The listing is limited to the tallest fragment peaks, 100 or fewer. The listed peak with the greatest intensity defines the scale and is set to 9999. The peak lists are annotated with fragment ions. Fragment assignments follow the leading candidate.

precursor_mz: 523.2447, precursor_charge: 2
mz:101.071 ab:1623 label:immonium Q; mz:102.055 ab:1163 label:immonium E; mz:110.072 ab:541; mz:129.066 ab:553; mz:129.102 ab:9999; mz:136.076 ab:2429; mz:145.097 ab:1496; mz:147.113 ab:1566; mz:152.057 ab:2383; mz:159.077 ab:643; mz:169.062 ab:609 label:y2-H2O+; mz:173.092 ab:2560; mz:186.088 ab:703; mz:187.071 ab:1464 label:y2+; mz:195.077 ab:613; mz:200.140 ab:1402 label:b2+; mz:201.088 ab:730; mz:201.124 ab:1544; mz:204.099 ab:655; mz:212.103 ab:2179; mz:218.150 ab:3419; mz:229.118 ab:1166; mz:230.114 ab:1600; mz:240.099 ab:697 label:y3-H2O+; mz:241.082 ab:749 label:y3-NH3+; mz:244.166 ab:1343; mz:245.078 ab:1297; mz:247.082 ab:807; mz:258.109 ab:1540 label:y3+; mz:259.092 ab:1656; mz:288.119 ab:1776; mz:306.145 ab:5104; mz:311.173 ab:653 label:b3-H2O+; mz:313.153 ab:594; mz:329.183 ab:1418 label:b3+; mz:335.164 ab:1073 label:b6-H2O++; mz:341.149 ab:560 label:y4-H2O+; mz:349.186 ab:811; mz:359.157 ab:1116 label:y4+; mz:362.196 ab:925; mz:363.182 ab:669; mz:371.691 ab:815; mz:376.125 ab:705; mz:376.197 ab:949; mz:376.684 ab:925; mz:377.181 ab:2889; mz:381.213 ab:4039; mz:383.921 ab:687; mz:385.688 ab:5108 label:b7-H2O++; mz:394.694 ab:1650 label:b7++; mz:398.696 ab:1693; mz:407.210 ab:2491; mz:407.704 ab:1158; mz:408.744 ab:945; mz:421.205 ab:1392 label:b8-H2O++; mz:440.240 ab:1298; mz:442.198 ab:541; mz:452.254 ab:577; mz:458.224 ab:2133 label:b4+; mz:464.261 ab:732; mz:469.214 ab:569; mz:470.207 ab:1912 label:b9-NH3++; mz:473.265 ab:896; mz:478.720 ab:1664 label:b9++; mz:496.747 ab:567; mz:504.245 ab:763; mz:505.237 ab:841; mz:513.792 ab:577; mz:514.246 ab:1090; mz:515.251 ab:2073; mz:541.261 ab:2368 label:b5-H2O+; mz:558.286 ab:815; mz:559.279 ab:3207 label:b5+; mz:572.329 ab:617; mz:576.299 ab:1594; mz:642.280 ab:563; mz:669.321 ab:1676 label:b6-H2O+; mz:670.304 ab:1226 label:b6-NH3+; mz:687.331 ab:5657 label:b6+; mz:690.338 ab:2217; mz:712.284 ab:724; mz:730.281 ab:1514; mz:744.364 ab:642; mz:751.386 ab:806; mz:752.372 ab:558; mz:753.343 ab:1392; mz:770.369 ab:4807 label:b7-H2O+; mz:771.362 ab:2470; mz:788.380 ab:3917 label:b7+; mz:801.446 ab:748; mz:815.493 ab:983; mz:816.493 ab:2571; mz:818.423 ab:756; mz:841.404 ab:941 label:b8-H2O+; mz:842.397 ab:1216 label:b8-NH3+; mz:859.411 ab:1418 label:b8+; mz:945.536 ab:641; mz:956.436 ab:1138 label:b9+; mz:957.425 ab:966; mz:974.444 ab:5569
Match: KAEETQTAN[-17.0265]A, probability 75%
Observed mass: 1044.475 Da

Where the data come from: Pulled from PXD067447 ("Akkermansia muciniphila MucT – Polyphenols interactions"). Sampled organism(s): Akkermansia muciniphila ATCC BAA-835. The sample: strain: MucT (ATCC BAA-835); material: cells; medium: basal medium; treatment: vehicle control; time: 21 h. Proteins were proteolysed with trypsin. Instrument: Orbitrap Exploris 480 (fragmentation by HCD).